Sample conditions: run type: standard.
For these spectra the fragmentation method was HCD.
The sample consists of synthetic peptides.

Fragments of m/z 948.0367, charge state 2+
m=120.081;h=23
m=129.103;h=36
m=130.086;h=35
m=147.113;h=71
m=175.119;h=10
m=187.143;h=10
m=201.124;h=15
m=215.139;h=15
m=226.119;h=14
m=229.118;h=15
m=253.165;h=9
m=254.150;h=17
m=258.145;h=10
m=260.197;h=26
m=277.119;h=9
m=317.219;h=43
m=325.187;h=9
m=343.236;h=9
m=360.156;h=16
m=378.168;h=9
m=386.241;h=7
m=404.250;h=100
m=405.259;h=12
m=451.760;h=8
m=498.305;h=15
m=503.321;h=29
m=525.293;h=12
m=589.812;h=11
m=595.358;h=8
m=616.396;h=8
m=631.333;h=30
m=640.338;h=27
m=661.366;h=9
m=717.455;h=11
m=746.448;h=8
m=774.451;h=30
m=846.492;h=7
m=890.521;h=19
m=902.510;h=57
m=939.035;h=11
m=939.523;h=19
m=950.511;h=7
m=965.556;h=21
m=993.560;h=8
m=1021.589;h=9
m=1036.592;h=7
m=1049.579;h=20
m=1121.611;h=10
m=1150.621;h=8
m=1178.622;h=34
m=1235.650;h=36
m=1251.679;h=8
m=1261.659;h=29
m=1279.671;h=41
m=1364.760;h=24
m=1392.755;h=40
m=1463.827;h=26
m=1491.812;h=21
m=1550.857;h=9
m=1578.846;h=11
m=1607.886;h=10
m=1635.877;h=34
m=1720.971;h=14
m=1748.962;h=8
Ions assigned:
- y1, 147.113
- y2, 260.197
- y3, 317.219
- y4, 404.250
- y5, 503.321
- y7, 717.455
- y8, 846.492
- y9, 993.560
- y10, 1121.611
- y15²⁺, 890.521
- b2, 229.118
- b4, 498.305
- b5, 661.366
- b6, 774.451
- b7, 902.510
- b8, 1049.579
- b8²⁺, 525.293
- b9, 1178.622
- b9²⁺, 589.812
- b10, 1279.671
- b10²⁺, 640.338
- b11, 1392.755
- b12, 1491.812
- b13, 1578.846
- b14, 1635.877
- b15, 1748.962
- y1-H2O, 129.103
- y1-NH3, 130.086
- y4-H2O, 386.241
- b10-H2O, 1261.659
- b10-H2O²⁺, 631.333
- a2, 201.124
- a8, 1021.589
- a9, 1150.621
- a10, 1251.679
- a11, 1364.760
- a12, 1463.827
- a13, 1550.857
- a14, 1607.886
- a15, 1720.971
- prec-H2O²⁺, 939.035
- prec-NH3²⁺, 939.523
- TL-CO internal, 187.143
- TL internal, 215.139
- SGI internal, 258.145
- FE internal, 277.119
- FET-H2O internal, 360.156
- FET internal, 378.168
- F immonium, 120.081
Possible sequences:
1. DLLRYIQFETLVSGIK (confidence 99%)
Molecular formula: C88H143N21O25
Calculated monoisotopic mass: 1894.0564 Da
Matched intensity: 86%
Bonds covered: 14 of 15